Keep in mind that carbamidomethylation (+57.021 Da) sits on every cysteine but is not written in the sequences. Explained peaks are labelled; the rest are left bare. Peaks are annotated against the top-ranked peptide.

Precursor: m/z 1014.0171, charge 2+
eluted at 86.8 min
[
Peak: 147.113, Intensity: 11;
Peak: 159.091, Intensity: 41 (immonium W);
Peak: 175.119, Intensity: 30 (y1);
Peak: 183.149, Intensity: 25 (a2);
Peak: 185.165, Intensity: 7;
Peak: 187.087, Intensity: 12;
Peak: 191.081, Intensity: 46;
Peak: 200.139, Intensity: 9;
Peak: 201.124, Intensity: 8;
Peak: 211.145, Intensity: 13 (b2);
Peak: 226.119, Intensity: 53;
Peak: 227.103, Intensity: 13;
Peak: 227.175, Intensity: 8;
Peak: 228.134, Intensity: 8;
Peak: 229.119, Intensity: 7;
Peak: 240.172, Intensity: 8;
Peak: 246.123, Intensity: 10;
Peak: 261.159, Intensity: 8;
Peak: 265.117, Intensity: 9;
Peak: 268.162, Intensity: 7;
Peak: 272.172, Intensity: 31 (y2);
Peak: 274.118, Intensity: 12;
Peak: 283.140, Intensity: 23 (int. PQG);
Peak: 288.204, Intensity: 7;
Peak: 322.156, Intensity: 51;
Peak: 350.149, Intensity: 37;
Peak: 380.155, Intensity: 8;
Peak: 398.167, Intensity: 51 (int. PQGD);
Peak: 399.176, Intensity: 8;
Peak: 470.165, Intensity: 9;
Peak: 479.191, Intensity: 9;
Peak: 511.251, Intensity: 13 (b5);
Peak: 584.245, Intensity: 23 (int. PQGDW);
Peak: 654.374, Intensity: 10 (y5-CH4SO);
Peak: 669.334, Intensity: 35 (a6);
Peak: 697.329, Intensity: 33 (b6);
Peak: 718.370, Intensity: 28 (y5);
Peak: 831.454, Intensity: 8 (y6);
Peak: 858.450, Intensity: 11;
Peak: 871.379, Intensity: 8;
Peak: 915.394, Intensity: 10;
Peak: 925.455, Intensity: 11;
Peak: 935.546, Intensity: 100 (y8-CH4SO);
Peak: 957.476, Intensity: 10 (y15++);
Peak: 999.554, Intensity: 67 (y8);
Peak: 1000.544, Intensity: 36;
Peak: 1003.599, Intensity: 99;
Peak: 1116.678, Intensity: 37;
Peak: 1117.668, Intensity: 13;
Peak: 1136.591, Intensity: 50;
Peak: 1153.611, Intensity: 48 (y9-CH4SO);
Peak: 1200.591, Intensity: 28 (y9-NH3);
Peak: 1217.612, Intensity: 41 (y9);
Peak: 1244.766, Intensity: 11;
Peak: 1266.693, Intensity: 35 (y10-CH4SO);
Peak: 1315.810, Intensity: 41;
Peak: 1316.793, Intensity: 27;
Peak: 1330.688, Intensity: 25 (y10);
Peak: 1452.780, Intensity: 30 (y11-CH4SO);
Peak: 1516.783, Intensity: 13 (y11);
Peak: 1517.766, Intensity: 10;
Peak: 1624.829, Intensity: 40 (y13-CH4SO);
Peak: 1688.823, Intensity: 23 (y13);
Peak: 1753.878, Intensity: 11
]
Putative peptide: IPQGDWIW[Dioxidation]PAIWM[Oxidation]LPR
Confidence: 85%
Could also be: something unlisted, probability 15%
Modified residues: dioxidation on W8 and oxidation on M13
Formula: C97H139N23O23S
Monoisotopic mass: 2026.0135 Da
Matched intensity: 53%
Bonds covered: 11 of 15
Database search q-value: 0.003
Protein: GH16 domain-containing protein (DPMN_188878, A0A9D4DRI8)
Position in protein: 268-283
Protein's organism: Dreissena polymorpha
Residues whose order the peaks leave open: G4-D5, P9-A10, W12-L14

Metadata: Sample organism: Dreissena polymorpha. The peptides result from digestion with trypsin. The mass spectrometer used for acquisition was Q Exactive.